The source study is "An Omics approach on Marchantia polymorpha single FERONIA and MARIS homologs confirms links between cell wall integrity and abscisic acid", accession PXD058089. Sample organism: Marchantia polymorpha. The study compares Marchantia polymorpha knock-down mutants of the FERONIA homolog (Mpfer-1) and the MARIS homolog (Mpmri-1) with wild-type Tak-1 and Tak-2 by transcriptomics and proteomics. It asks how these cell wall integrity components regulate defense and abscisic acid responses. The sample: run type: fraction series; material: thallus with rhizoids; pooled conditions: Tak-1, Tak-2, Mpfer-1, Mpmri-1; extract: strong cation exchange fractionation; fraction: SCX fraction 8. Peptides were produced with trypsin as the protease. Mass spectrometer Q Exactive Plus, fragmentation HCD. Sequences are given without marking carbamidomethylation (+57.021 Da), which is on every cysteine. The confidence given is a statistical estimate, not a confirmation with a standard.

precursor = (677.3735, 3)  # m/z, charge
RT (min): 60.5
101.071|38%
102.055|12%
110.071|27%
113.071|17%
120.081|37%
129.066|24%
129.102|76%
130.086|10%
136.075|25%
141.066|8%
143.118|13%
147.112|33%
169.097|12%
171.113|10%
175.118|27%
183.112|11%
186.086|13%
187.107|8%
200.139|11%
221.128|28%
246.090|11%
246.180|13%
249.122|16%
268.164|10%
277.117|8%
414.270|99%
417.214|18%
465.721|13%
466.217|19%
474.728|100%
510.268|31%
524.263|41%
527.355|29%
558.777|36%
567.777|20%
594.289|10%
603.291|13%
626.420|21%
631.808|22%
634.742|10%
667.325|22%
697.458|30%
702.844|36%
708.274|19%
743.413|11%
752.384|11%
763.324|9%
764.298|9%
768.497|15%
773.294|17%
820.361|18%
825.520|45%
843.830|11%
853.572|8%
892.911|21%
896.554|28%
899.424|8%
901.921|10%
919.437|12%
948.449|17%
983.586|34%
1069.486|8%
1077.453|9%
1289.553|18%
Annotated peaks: {"147.112": "y1", "246.180": "y2", "414.270": "y4", "527.355": "y5", "626.420": "y6", "697.458": "y7", "768.497": "y8", "825.520": "y9", "896.554": "y10", "983.586": "y11", "417.214": "b8^2", "948.449": "b9", "474.728": "b9^2", "524.263": "b10^2", "567.777": "b11^2", "603.291": "b12^2", "631.808": "b13^2", "667.325": "b14^2", "702.844": "b15^2", "752.384": "b16^2", "129.102": "y1-H2O", "130.086": "y1-NH3", "465.721": "b9-H2O^2", "466.217": "b9-NH3^2", "558.777": "b11-H2O^2", "594.289": "b12-H2O^2", "129.066": "int(AG)", "143.118": "int(AV-CO)", "169.097": "int(PA)", "171.113": "int(AV)", "186.086": "int(GQ)", "187.107": "int(VS)", "268.164": "int(PAV)", "101.071": "imm(Q)", "110.071": "imm(H)"}
Likeliest peptide: KPGDLHGQDVSAGAAVLPAVK
Certainty: 0.99
Mods: none
Theoretical neutral mass: 2029.0956 Da
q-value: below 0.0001
Measured neutral mass: 2029.099 Da
Stretches of unproven order: K1-Q8, P18-A19